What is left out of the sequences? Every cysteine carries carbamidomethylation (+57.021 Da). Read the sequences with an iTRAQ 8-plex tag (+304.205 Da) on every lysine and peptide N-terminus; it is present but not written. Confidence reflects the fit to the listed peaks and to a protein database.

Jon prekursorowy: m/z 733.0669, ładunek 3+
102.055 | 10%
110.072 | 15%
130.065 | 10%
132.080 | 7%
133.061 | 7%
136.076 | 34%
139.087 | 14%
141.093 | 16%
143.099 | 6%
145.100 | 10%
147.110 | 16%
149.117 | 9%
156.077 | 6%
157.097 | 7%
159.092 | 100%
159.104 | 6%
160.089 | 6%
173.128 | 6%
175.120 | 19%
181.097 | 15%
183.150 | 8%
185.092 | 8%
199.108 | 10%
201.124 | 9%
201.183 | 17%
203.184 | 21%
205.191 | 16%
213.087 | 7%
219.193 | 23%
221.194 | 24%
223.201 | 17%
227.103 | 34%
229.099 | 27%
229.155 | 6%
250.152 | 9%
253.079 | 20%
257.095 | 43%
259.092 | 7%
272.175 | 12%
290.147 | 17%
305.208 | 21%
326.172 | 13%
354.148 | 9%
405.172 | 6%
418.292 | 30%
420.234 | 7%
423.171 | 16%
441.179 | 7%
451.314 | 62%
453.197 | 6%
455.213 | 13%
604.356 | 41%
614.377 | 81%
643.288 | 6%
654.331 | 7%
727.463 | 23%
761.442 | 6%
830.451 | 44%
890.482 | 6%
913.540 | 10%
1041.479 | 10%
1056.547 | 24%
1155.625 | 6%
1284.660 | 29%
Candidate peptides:
1) IGEPEPEVEWIYK [99%]
Elemental formula: C89[13C]14H157N21[15N]2O29 | Calculated monoisotopic mass: 2196.1928 Da | Precursor error: -6.3 ppm | Backbone bonds with an ion: 9 of 12 | Protein: Projectin (C7M84_009913, A0A423T5T3) | Protein's organism: Penaeus vannamei | Neutral mass: 2196.179 Da | Order not fixed by the main ion series: G2-E3, P4-E5, P6-E7
Peak labels:
102.055 | 10% "Imm-E"
110.072 | 15% "n/a"
130.065 | 10% "n/a"
132.080 | 7% "n/a"
133.061 | 7% "n/a"
136.076 | 34% "Imm-Y"
139.087 | 14% "n/a"
141.093 | 16% "n/a"
143.099 | 6% "n/a"
145.100 | 10% "n/a"
147.110 | 16% "n/a"
149.117 | 9% "n/a"
156.077 | 6% "n/a"
157.097 | 7% "n/a"
159.092 | 100% "Imm-W"
159.104 | 6% "n/a"
160.089 | 6% "n/a"
173.128 | 6% "n/a"
175.120 | 19% "n/a"
181.097 | 15% "n/a"
183.150 | 8% "n/a"
185.092 | 8% "n/a"
199.108 | 10% "internal EP-28"
201.124 | 9% "n/a"
201.183 | 17% "n/a"
203.184 | 21% "n/a"
205.191 | 16% "n/a"
213.087 | 7% "n/a"
219.193 | 23% "n/a"
221.194 | 24% "n/a"
223.201 | 17% "n/a"
227.103 | 34% "internal EP"
229.099 | 27% "n/a"
229.155 | 6% "n/a"
250.152 | 9% "n/a"
253.079 | 20% "n/a"
257.095 | 43% "n/a"
259.092 | 7% "n/a"
272.175 | 12% "n/a"
290.147 | 17% "n/a"
305.208 | 21% "n/a"
326.172 | 13% "internal PEV"
354.148 | 9% "n/a"
405.172 | 6% "n/a"
418.292 | 30% "b1"
420.234 | 7% "n/a"
423.171 | 16% "n/a"
441.179 | 7% "n/a"
451.314 | 62% "y1"
453.197 | 6% "internal EPEP"
455.213 | 13% "internal EPEV"
604.356 | 41% "b3"
614.377 | 81% "y2"
643.288 | 6% "n/a"
654.331 | 7% "n/a"
727.463 | 23% "y3"
761.442 | 6% "n/a"
830.451 | 44% "b5"
890.482 | 6% "n/a"
913.540 | 10% "y4"
1041.479 | 10% "n/a"
1056.547 | 24% "b7"
1155.625 | 6% "b8"
1284.660 | 29% "b9"

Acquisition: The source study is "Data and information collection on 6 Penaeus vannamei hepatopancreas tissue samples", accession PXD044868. In terms of species, the sample is from Penaeus vannamei. Sample conditions: material: hepatopancreas; treatment: white spot syndrome virus infection; time: 12 h post infection. Enzyme: trypsin. These spectra were measured on Q Exactive HF.